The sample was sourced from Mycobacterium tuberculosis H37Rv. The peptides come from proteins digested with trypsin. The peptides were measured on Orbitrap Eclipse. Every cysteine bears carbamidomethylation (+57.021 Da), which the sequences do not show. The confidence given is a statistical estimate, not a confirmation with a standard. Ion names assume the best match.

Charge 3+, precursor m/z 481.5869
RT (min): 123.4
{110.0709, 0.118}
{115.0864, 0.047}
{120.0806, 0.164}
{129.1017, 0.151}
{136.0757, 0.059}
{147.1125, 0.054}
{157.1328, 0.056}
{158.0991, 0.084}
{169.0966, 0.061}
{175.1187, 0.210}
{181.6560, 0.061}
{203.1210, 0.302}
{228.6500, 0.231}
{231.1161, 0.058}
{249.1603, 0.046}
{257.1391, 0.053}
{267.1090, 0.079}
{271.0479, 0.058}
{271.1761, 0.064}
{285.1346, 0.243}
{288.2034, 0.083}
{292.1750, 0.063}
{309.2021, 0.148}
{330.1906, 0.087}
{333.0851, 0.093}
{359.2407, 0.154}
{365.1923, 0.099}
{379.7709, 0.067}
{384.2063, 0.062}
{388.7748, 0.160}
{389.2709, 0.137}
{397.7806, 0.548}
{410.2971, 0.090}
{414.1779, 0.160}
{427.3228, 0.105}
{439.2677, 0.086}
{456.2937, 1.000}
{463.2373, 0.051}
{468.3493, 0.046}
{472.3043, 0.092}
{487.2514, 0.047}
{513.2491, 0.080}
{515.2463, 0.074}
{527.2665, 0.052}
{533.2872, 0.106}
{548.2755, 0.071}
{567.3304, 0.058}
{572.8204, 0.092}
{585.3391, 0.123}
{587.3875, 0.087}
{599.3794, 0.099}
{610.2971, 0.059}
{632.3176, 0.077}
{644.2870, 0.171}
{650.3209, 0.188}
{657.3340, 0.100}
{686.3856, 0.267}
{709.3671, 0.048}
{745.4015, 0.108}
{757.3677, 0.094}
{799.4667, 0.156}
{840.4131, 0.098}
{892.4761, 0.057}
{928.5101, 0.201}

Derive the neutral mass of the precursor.
Multiplying (m/z − 1.00728) by 3 gives a neutral mass of 1441.739 Da.

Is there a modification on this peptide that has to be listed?
None to report.

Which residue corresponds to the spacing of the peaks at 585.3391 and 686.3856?
The gap is 101.0465, which matches threonine (T), residue mass 101.0477.

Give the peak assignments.
175.1187 y1 +R; 288.2034 y2 +I; 359.2407 y3 +A; 456.2937 y4 +P; 228.6500 y4^2+; 585.3391 y5 +E; 686.3856 y6 +T; 799.4667 y7 +I; 928.5101 y8 +E; 533.2872 y9^2+ +H; 231.1161 b2 +MV; 515.2463 b4 +FH; 644.2870 b5 +E; 757.3677 b6 +I; 271.1761 y2-NH3; 439.2677 y4-NH3; 567.3304 y5-H2O; 840.4131 b7-H2O; 203.1210 a2; 487.2514 a4; 169.0966 PA internal; 257.1391 FH-CO internal; 267.1090 HE internal; 285.1346 FH internal; 384.2063 VFH internal; 414.1779 FHE internal; 513.2491 VFHE internal; 110.0709 imm(H); 120.0806 imm(F)

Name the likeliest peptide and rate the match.
1. MVFHEITEPAIR, probability 99%

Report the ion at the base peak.
m/z 456.2937 corresponds to y4, i.e. the last 4 residues (PAIR), charge 1+.

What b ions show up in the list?
b2, b4, b5 and b6.

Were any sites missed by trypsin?
The peptide contains none.